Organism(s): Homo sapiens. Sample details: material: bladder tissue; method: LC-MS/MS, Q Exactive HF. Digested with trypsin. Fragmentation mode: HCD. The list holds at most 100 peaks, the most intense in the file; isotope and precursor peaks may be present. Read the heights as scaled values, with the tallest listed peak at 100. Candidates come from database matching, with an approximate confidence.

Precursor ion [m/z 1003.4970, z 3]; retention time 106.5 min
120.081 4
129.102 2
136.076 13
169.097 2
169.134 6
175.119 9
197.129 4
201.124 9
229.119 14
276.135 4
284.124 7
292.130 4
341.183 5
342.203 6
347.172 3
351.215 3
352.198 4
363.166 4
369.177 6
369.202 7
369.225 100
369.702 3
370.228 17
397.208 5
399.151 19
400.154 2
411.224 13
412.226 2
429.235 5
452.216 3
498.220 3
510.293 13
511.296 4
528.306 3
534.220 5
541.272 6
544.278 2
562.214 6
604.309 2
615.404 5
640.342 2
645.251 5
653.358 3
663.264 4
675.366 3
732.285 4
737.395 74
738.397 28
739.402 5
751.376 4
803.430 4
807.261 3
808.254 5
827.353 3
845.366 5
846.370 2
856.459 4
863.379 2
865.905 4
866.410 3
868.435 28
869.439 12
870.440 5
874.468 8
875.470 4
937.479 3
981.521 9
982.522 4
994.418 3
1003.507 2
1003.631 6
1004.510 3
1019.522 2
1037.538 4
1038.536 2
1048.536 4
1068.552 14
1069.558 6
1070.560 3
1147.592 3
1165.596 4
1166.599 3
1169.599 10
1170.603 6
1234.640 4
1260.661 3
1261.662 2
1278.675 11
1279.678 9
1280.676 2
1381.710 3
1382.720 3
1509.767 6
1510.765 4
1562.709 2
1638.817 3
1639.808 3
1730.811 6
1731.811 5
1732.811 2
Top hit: DLLSVFQAYQLPADDYTSLMPVGDPPR (99%)
Formula: C136H206N32O43S
Calculated mass: 3007.4637 Da
Share of listed intensity explained: 84%
Bonds covered: 20 of 26
From protein: Epithelial splicing regulatory protein 2 (ESRP2, Q9H6T0)
Taxon: Homo sapiens
Precursor neutral mass: 3007.469 Da
Residues whose order the peaks leave open: D1-L2, P12-A13, D14-Y16, G23-D24
Annotation: y3+ (369.225) | y7+ (737.395) | y8+ (868.435) | y7+ iso1 (738.397) | internal PADD (399.151) | y3+ iso1 (370.228) | y10+ (1068.552) | b2+ (229.119) | b4-H2O+ (411.224) | b5-H2O+ (510.293) | immonium Y (136.076) | y8+ iso1 (869.439) | b11+ (1278.675) | y11+ (1169.599) | y1+ (175.119) | y9+ (981.521) | b11+ iso1 (1279.678) | a2+ (201.124) | b8+ (874.468) | internal PAD (284.124) | y7++ (369.202) | internal PVGD (369.177) | internal PV-CO (169.134) | y16+ (1730.811) | y11+ iso1 (1170.603) | y10+ iso1 (1069.558) | y5+ (541.272) | internal PADDY (562.214) | b3+ (342.203) | y7+ iso2 (739.402) | internal LPAD (397.208) | y16+ iso1 (1731.811) | y8+ iso2 (870.440) | b4+ (429.235) | y16++ (865.905) | immonium F (120.081) | b10+ (1165.596) | internal QAY (363.166) | internal PADDYT (663.264) | b9+ (1037.538) | b8+ iso1 (875.470) | b5-H2O+ iso1 (511.296) | internal YQ (292.130) | internal FQ (276.135) | b8-H2O+ (856.459) | y9+ iso1 (982.522) | b7+ (803.430) | y3-NH3+ (352.198) | internal PV (197.129) | b5+ (528.306) | y7++ iso1 (369.702) | b10+ iso1 (1166.599) | y16++ iso1 (866.410) | b6+ (675.366) | y3-H2O+ (351.215) | y10+ iso2 (1070.560) | b11-H2O+ (1260.661) | internal FQA (347.172) | b11-H2O+ iso1 (1261.662) | b11+ iso2 (1280.676) | internal PADD iso1 (400.154) | y6+ (640.342) | b4-H2O+ iso1 (412.226) | internal PA (169.097) | b9+ iso1 (1038.536) | y16+ iso2 (1732.811) | y14+ (1562.709) | b9-H2O+ (1019.522)